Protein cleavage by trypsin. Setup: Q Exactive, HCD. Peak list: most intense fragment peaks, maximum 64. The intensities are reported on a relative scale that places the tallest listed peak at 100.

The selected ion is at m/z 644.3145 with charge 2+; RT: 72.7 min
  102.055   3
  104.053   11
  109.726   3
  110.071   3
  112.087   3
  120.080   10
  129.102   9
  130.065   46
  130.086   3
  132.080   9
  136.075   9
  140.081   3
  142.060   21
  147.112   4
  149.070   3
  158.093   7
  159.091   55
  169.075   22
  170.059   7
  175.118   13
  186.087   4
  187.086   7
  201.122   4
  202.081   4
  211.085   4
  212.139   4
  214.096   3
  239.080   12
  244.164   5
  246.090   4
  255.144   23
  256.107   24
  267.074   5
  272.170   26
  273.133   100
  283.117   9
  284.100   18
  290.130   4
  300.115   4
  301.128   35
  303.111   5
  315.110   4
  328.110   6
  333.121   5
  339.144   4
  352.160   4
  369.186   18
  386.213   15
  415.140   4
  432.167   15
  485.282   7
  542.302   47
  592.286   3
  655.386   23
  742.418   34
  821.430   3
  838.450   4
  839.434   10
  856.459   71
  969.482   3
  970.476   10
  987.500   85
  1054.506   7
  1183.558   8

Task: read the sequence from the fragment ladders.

The precursor has m/z 644.3145 and charge 2+, which gives a neutral mass of 1286.614 Da.

y ions in order from the C-terminus, measured from water plus a proton (19.018):
y1 175.118: +156.100 = R
y2 272.170: +97.052 = P
y3 386.213: +114.043 = N
y4 485.282: +99.069 = V
y5 542.302: +57.020 = G
y6 655.386: +113.084 = L/I
y7 742.418: +87.032 = S
y8 856.459: +114.041 = N
y9 987.500: +131.041 = M
How far from the last y ion to MH+? 300.12 = perhaps H + Y, or N + W (order unknown)

From the N-terminus, the b series, with one proton (1.007) as its origin:
b2 301.128: +300.121 = perhaps H + Y, or N + W (order unknown)
b3 432.167: +131.039 = M

What the steps support is [300.121 Da]MNSLGVNPR; they leave the rest open. Each L may be isoleucine.

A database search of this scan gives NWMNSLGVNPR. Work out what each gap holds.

300.121: NW, 300.122 by calculation
The peptide's calculated mass is 1286.619 Da.

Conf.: 99%
Labelled peaks: 104.053 [imm. M]; 112.087 [imm. R-NH3]; 158.093 [y1-NH3]; 159.091 [imm. W]; 175.118 [y1]; 201.122 [internal-SL]; 202.081 [internal-NS]; 246.090 [internal-MN]; 255.144 [y2-NH3]; 272.170 [y2]; 273.133 [a2]; 283.117 [b2-H2O]; 284.100 [b2-NH3]; 301.128 [b2]; 315.110 [internal-MNS-H2O]; 333.121 [internal-MNS]; 369.186 [y3-NH3]; 386.213 [y3]; 415.140 [b3-NH3]; 432.167 [b3]; 485.282 [y4]; 542.302 [y5]; 655.386 [y6]; 742.418 [y7]; 838.450 [y8-H2O]; 839.434 [y8-NH3]; 856.459 [y8]; 969.482 [y9-H2O]; 970.476 [y9-NH3]; 987.500 [y9]